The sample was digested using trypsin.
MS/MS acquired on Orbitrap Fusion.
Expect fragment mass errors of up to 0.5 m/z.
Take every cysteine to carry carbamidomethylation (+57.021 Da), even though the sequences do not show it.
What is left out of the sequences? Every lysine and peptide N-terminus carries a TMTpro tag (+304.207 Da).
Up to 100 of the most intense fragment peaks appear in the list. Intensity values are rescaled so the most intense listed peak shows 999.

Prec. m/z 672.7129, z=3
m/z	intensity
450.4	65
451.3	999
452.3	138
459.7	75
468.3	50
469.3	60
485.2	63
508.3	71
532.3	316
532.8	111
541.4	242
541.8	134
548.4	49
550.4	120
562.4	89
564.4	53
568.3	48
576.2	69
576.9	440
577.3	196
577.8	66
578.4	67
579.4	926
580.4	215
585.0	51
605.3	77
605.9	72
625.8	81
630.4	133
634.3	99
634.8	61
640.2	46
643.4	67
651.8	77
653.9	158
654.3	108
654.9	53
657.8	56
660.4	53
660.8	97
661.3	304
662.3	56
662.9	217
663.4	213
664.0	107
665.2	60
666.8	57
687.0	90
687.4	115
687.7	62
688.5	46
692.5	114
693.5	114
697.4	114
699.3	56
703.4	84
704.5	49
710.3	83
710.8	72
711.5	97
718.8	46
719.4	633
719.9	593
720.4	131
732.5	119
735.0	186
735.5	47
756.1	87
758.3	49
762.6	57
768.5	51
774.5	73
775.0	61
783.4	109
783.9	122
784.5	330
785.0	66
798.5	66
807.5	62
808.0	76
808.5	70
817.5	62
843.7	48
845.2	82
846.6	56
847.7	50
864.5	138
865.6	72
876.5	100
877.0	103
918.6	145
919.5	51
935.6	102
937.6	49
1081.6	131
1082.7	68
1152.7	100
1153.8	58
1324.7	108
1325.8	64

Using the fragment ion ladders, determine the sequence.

The precursor at m/z 672.7129 with charge 3+ has a neutral mass of 2015.117 Da.

Beginning at water plus a proton (19.018), read the y ions from the C-terminus:
y1 451.3: +432.3 = K(+304.21)
y2 579.4: +128.1 = Q
y3 692.5: +113.1 = L/I
y4 807.5: +115.0 = D
y5 864.5: +57.0 = G
y6 935.6: +71.1 = A
Gap from the last y ion to MH+: 1080.5 = a gap, left open

For the b series, read from the N-terminus and start from a proton (1.007):
b? 703.4: +702.4 = a gap, left open
b? 817.5: +114.1 = N
b? 918.6: +101.1 = T
b? 1081.6: +163.0 = Y
b? 1152.7: +71.1 = A
b? 1324.7: +172.0 = a mass that would fit A + T, or D + G
From the end of the b ladder to the whole peptide (MH+, less water): 673.4 = a gap, left open

These singly charged ions give only part of the sequence: <702.4>NTYAGDLQK. Mass does not tell L from I, so L stands for either.

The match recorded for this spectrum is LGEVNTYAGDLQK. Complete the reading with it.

[TMTpro]-LGEV weighs 702.424, for the gap of 702.4.
The peptide's calculated mass is 2015.118 Da.

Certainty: firm
Assignments:
451.3  y1
452.3  y1+i
468.3  y6(2+)
532.3  b7-H2O(2+)
562.4  y2-NH3
576.9  b8(2+)
579.4  y2
580.4  y2+i
653.9  b10-H2O(2+)
662.9  b10(2+)
692.5  y3
703.4  b4
704.5  b4+i
719.4  b11(2+)
783.4  b12(2+)
807.5  y4
817.5  b5
846.6  y5-H2O
864.5  y5
865.6  y5+i
918.6  b6
919.5  b6+i
935.6  y6
1081.6  b7
1082.7  b7+i
1152.7  b8
1153.8  b8+i
1324.7  b10
1325.8  b10+i